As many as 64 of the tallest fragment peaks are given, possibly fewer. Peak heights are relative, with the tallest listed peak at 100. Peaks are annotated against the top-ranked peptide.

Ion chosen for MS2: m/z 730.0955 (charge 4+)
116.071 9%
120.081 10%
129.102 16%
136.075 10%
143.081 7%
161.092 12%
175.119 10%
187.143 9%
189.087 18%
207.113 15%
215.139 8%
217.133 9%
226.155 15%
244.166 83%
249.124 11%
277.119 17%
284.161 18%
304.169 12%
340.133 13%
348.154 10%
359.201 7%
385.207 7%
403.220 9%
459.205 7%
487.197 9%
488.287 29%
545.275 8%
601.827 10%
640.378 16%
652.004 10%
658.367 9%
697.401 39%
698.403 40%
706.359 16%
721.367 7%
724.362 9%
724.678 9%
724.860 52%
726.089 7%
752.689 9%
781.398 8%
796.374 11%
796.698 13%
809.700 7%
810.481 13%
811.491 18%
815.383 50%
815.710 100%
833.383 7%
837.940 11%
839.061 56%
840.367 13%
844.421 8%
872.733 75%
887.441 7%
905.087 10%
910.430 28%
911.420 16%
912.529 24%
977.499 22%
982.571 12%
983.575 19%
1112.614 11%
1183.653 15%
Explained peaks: 175.119 is y1, 304.169 is y4(2+), 752.689 is y18(3+), 796.374 is y19(3+), 815.383 is y20(3+), 839.061 is y21(3+), 872.733 is y22(3+), 910.430 is y23(3+), 189.087 is b2, 403.220 is b4, 284.161 is b3-18, 385.207 is b4-18, 161.092 is a2, 120.081 is immonium F, 815.710 is y20(3+) isotope
Sequence: STLTAGMEEEEFRNAKAQAMDFERR
Probability: 0.90
Chemical formula: C121H193N37O43S2 | Precursor mass error: +1.2 ppm | Share of listed intensity explained: 36% | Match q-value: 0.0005 | Species: Akkermansia muciniphila | Stretches of unproven order: S1-T2, E8-D21, F22-R24
Likely also present: FEAEATLGPLASPR, charge 2, m/z 729.89; its peaks: 277.119 is b2, 348.154 is b3, 359.201 is y3, 640.378 is y6, 697.401 is y7, 810.481 is y8, 982.571 is y10

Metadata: The sample comes from Akkermansia muciniphila ATCC BAA-835. Conditions of this sample: strain: MucT (ATCC BAA-835); material: cells; medium: basal medium; treatment: vehicle control; time: 12 h. The digest was prepared with trypsin. The peptide ions were fragmented by HCD; the mass spectrometer was Orbitrap Exploris 480.